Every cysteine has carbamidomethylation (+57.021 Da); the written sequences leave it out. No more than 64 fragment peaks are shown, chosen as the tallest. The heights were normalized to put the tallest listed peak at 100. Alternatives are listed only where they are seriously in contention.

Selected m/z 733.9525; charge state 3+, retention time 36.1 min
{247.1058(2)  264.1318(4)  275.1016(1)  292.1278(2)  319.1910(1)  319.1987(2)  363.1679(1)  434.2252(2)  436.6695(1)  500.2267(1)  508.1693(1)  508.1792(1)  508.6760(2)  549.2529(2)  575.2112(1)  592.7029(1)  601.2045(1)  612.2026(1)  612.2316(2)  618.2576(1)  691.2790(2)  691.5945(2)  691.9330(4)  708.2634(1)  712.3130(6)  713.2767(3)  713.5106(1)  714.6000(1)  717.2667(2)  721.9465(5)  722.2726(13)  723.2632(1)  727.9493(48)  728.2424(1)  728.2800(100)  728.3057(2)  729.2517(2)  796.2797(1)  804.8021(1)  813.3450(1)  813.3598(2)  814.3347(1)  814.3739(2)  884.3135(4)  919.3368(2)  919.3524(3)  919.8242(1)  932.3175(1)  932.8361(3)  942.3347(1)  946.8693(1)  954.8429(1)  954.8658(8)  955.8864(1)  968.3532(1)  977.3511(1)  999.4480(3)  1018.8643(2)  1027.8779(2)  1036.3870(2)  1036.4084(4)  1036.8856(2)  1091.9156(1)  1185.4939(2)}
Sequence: QYANDNGVDGEWTYDDATK, carrying a calcium ion in place of two protons (+37.947 Da) at an undetermined site 90%
Taxon: Streptococcus sp.
Fragment ions: {"728.2800": "prec-NH3+++", "727.9493": "prec-H2O+++", "954.8658": "y17++", "712.3130": "y6", "264.1318": "a2", "919.3524": "y16++", "999.4480": "y8", "1036.8856": "y18++ iso1", "292.1278": "b2", "813.3598": "y7", "1027.8779": "y18-NH3++", "549.2529": "y5", "434.2252": "y4", "1036.3870": "y18++", "319.1987": "y3", "1185.4939": "y10", "363.1679": "b3", "500.2267": "y8++", "275.1016": "b2-NH3"}

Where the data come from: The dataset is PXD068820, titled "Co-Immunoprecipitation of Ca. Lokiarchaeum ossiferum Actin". The sample derives from Candidatus Lokiarchaeum ossiferum. Experimental condition: material: formaldehyde-crosslinked cell lysate; treatment: IgG beads (control); extract: immunoprecipitation, on-bead digest. Digestion enzyme: trypsin. For these measurements the instrument was timsTOF HT.